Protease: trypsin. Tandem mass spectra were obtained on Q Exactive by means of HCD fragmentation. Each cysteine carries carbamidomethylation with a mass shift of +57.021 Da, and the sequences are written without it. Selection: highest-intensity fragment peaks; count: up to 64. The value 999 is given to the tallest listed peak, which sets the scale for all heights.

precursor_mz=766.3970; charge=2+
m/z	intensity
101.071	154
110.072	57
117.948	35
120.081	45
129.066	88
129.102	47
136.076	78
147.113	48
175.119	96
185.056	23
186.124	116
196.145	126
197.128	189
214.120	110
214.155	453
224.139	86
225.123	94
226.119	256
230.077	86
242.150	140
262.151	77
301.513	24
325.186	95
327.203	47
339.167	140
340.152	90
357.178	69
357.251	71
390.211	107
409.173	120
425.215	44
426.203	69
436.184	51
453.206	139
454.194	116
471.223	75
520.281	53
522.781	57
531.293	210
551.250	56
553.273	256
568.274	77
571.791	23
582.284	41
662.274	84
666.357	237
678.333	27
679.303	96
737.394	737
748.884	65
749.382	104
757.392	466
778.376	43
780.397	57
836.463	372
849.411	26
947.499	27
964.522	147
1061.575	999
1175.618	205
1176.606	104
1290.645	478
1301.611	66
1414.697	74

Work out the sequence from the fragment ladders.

The neutral mass is 1530.779 Da for the 2+ precursor at m/z 766.3970.

y ions, from the C-terminus, starting at water plus a proton (19.018):
y1 175.119: +156.101 = R
y2 262.151: +87.032 = S
y3 390.211: +128.060 = Q
y4 553.273: +163.062 = Y
y5 666.357: +113.084 = L/I
y6 737.394: +71.037 = A
y7 836.463: +99.069 = V
y8 964.522: +128.059 = Q
y9 1061.575: +97.053 = P
y10 1175.618: +114.043 = N
y11 1290.645: +115.027 = D
From the last y ion up to MH+: 241.14 = a gap consistent with L/I + Q

b series, N-terminal end first, starting from the mass of a proton (1.007):
b2 242.150: +241.143 = a gap consistent with L/I + Q
b3 357.178: +115.028 = D
b4 471.223: +114.045 = N
b5 568.274: +97.051 = P

Together the steps give <241.143>DNPQVALYQSR, with each open stretch written as its mass. Mass does not tell L from I, so L stands for either.

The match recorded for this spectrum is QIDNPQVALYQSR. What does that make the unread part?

QI accounts for the 241.143 gap (calc. 241.143).
Peptide mass: 1530.779 Da (calculated).

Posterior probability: 99%
Peak labels: 101.071: a1; 136.076: Y immonium; 175.119: y1; 214.155: a2; 224.139: b2-H2O; 225.123: b2-NH3; 226.119: int. PQ; 230.077: int. DN; 242.150: b2; 262.151: y2; 325.186: int. PQV; 339.167: b3-H2O; 340.152: b3-NH3; 357.178: b3; 390.211: y3; 453.206: b4-H2O; 454.194: b4-NH3; 471.223: b4; 522.781: y9-NH3²⁺; 531.293: y9²⁺; 551.250: b5-NH3; 553.273: y4; 568.274: b5; 666.357: y5; 679.303: b6-NH3; 737.394: y6; 757.392: prec-H2O²⁺; 778.376: b7-NH3; 836.463: y7; 849.411: b8-NH3; 947.499: y8-NH3; 964.522: y8; 1061.575: y9; 1175.618: y10; 1290.645: y11